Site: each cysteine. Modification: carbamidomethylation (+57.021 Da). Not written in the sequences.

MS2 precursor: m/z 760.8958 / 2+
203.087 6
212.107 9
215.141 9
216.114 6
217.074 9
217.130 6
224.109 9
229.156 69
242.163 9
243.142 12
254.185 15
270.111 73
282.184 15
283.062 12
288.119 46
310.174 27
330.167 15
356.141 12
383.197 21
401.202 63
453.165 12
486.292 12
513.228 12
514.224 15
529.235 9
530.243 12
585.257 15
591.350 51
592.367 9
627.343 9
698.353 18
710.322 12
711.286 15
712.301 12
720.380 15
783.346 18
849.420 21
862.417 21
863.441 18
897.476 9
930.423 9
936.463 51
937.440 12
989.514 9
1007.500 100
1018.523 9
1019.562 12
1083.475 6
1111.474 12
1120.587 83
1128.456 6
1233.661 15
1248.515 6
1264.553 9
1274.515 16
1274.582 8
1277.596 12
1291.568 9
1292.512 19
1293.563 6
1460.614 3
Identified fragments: 310.17 [y2 +YK], 591.35 [y5 +PAI], 720.38 [y6 +E], 849.42 [y7 +E], 936.46 [y8 +S], 1007.50 [y9 +A], 1120.59 [y10 +I], 1233.66 [y11 +I], 288.12 [b3 +ASE], 401.20 [b4 +I], 930.42 [b9], 270.11 [b3-H2O], 383.20 [b4-H2O], 330.17 [SEI internal], 356.14 [EEP internal]
Candidate: ASEIIASEEPAIYK
ID confidence: near certain, 99%
Other possibilities: none found
PTMs: none
Molecular formula: C68H109N15O24
Cleavages seen: 8 of 13
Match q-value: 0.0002

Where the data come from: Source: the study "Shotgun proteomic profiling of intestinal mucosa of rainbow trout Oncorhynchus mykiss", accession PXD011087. Organism of origin: Oncorhynchus mykiss. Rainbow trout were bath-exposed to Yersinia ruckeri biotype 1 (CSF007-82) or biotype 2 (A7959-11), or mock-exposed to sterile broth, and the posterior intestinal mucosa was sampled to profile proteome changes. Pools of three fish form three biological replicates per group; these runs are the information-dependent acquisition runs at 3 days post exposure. The sample: material: posterior intestinal mucosa; treatment: Yersinia ruckeri biotype 2 (A7959-11) bath exposure; time: 3 days post exposure; extract: FASP tryptic digest. The peptides result from digestion with trypsin. The mass spectrometer used for acquisition was TripleTOF 5600.